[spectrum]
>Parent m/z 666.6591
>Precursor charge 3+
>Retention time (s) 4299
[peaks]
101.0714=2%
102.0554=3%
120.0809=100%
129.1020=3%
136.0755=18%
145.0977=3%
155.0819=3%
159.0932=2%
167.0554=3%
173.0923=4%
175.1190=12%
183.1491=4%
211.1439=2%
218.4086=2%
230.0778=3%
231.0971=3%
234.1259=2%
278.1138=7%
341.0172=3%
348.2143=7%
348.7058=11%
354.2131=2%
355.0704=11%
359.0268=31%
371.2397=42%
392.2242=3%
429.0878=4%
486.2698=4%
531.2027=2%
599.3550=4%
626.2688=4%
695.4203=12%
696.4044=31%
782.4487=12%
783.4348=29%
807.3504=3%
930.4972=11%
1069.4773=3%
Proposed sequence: ATENDIYNFFSPLN(+0.98)PVR
Confidence in the match: 99%
Precursor error: +1.2 ppm
Intensity explained: 76%
Backbone bonds with an ion: 10 of 16
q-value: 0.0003
Order taken from the database: A1-T2, E3-D5, I6-Y7, N8-F9, P15-V16
Peak annotations: 102.06 [immonium E], 120.08 [immonium F], 136.08 [immonium Y], 145.10 [a2], 155.08 [b2-H2O], 173.09 [b2], 175.12 [y1], 183.15 [int(PL-CO)], 211.14 [int(PL)], 230.08 [int(ND)], 231.10 [int(TE)], 278.11 [int(YN)], 348.71 [y6²⁺], 354.21 [y3-NH3], 371.24 [y3], 392.22 [y7²⁺], 486.27 [y4], 531.20 [b5], 599.36 [y5], 626.27 [b6-H2O], 696.40 [y6], 783.43 [y7], 807.35 [b7], 930.50 [y8]

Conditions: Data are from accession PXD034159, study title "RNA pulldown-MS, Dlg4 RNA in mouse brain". This one is from Mus musculus. Experimental condition: material: brain lysate; extract: RNA pulldown eluate (biotin elution). Proteolysis was carried out with trypsin. Mass spectrometer used: Q Exactive HF.